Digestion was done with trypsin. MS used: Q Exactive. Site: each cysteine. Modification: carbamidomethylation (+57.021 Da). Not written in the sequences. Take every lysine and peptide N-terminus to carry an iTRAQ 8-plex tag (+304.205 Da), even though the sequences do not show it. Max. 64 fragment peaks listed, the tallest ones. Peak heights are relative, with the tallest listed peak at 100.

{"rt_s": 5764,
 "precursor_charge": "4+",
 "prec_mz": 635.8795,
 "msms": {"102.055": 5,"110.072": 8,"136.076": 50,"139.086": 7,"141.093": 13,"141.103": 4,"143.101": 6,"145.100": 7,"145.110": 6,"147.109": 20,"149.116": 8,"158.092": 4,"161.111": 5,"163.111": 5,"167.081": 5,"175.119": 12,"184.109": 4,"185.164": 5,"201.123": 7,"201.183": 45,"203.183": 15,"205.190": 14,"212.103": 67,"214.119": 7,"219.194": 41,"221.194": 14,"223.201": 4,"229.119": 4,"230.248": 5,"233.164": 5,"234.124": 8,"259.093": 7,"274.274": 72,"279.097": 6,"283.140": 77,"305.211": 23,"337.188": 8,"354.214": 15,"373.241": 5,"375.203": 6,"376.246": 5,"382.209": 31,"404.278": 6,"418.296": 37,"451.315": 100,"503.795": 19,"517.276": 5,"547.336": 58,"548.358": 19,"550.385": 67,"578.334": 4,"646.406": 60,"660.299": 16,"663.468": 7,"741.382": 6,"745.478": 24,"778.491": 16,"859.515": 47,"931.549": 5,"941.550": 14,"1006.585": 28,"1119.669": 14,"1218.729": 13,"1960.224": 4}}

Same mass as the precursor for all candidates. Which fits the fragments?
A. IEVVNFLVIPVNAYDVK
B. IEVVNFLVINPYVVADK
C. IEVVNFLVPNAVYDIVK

C. Count the b and y ions that match: 10 for A, 9 for B and 13 for C.

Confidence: 0.99
Fragment annotation: 102.055 [imm E], 136.076 [imm Y], 184.109 [int(PN-CO)], 201.123 [int(EV-CO)], 212.103 [int(PN)], 214.119 [int(VN)], 229.119 [int(EV)], 279.097 [int(YD)], 283.140 [int(PNA)], 305.211 [whole tag], 375.203 [int(NFL)], 382.209 [int(VPNA)], 418.296 [b_1], 451.315 [y_1], 547.336 [b_2], 550.385 [y_2], 646.406 [b_3], 660.299 [int(PNAVYD)], 663.468 [y_3], 745.478 [b_4], 778.491 [y_4], 859.515 [b_5], 941.550 [y_5], 1006.585 [b_6], 1119.669 [b_7], 1218.729 [b_8]